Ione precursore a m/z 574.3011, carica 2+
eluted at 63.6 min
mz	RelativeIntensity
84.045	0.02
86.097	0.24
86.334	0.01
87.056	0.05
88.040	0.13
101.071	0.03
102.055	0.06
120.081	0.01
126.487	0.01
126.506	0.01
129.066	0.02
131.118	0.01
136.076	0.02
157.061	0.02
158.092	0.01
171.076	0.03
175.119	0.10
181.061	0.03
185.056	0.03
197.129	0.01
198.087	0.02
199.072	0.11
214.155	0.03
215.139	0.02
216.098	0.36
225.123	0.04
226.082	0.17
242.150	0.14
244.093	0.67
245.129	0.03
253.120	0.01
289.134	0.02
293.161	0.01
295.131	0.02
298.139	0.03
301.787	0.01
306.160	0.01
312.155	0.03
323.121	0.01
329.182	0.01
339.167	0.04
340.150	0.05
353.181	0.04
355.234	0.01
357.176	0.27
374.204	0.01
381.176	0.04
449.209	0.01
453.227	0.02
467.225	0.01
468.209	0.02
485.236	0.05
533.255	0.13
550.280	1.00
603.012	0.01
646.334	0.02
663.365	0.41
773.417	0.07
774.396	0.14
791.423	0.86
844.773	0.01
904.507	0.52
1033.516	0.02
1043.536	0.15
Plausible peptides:
- NEIQIPFMR, 0.99
Mods: none; Formula: C51H82N14O14S; Mass error: +1.8 ppm; Bonds covered: 7 of 8; Organism: Sordaria macrospora; Measured neutral mass: 1146.588 Da; Stretches of unproven order: N1-E2
Matched peaks: 84.045 [Imm-E-H2O] | 86.097 [Imm-L/I] | 87.056 [a1] | 101.071 [Imm-Q] | 102.055 [Imm-E] | 120.081 [Imm-F] | 158.092 [y1-NH3] | 175.119 [y1] | 214.155 [internal-IQ-CO] | 216.098 [a2] | 226.082 [b2-H2O] | 242.150 [internal-IQ] | 244.093 [b2] | 245.129 [internal-PF] | 289.134 [y2-NH3] | 306.160 [y2] | 329.182 [a3] | 339.167 [b3-H2O] | 340.150 [b3-NH3] | 355.234 [internal-IQI] | 357.176 [b3] | 453.227 [y3] | 467.225 [b4-H2O] | 468.209 [b4-NH3] | 485.236 [b4] | 533.255 [y4-NH3] | 550.280 [y4] | 646.334 [y5-NH3] | 663.365 [y5] | 774.396 [y6-NH3] | 791.423 [y6] | 904.507 [y7]

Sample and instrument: The sample was taken from Sordaria macrospora. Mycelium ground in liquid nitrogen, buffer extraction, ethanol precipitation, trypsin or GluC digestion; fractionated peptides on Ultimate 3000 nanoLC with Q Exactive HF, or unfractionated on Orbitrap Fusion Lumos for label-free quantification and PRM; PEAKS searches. Sample conditions: strain: R19027 (wild type); genotype: wild type; genome: PRJNA391581; material: mycelium; time: 7 days; medium: BMM liquid medium; method: trypsin digestion, pH 8. The protease here was trypsin.